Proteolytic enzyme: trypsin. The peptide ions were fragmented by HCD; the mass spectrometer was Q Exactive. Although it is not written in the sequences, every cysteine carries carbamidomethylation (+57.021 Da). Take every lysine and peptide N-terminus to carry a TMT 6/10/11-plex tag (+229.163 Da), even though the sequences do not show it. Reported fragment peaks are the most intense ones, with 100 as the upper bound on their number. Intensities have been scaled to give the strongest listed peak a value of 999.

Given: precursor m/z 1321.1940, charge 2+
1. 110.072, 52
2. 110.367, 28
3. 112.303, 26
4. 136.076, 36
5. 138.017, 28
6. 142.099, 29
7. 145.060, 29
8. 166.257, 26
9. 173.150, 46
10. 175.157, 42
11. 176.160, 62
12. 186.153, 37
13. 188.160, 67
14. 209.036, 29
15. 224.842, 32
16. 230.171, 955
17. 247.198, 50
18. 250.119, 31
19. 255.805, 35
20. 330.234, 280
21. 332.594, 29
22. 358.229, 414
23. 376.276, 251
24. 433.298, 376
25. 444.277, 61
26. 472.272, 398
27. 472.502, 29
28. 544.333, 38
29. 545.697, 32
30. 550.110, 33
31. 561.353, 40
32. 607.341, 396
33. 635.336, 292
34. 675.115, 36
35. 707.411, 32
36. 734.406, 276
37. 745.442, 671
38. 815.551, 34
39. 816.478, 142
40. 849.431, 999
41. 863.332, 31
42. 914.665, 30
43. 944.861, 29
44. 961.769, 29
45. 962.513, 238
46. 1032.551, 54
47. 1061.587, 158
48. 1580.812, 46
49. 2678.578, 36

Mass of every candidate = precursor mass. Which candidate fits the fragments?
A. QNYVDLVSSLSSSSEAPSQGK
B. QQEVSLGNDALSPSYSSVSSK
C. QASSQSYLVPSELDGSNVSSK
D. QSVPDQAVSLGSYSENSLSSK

Answer: A
Series b and y, matched ions: 14 for A, 2 for B, 2 for C and 3 for D.

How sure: 0.99
Identified fragments: {"y1": 376.276, "y2": 433.298, "y3": 561.353, "y5": 745.442, "y6": 816.478, "y8": 1032.551, "y14": 1580.812, "b1": 358.229, "b2": 472.272, "b3": 635.336, "b4": 734.406, "b5": 849.431, "b6": 962.513, "b7": 1061.587, "y3-NH3": 544.333, "a1": 330.234, "a2": 444.277, "a3": 607.341, "immonium Y": 136.076, "intact tag": 230.171}